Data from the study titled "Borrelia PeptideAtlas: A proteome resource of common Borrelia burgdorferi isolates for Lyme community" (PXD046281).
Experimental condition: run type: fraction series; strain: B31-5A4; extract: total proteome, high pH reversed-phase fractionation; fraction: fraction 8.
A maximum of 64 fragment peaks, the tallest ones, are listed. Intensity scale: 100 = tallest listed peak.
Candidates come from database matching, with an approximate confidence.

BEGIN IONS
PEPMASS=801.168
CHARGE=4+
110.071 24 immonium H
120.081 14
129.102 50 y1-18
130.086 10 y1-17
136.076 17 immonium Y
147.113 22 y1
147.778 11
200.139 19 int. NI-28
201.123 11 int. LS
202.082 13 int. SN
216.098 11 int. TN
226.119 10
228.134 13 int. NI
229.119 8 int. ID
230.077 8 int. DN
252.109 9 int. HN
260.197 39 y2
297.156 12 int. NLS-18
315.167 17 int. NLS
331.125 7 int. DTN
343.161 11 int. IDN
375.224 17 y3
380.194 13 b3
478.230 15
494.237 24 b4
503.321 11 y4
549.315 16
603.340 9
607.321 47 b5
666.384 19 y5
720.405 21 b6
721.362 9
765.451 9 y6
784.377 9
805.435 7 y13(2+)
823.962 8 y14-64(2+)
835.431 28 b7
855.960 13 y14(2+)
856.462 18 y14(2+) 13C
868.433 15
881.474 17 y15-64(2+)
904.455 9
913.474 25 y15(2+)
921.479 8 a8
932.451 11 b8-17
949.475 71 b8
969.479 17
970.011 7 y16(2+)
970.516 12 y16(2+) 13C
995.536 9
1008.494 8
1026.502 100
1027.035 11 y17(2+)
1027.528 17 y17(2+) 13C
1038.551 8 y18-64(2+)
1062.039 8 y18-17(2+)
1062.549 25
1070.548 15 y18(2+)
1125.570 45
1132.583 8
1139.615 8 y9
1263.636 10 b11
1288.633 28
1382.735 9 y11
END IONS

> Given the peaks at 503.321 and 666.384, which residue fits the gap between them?
The gap amounts to 163.063; the matching residue is tyrosine (Y) at residue mass 163.063.

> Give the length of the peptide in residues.
It has 27 residues.

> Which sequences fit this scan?
IEHNIIDNLSNLDTNLDKNLM[Oxidation]VYKDLK
ID confidence: very high, 99%

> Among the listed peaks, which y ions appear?
y1, y2, y3, y4, y5, y6, y9, y11, y13, y14, y15, y16, y17 and y18.

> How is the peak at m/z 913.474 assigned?
The peak at m/z 913.474 belongs to y15(2+), i.e. the last 15 residues (DTNLDKNLMVYKDLK), charge 2+.

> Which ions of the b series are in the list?
b3, b4, b5, b6, b7, b8 and b11.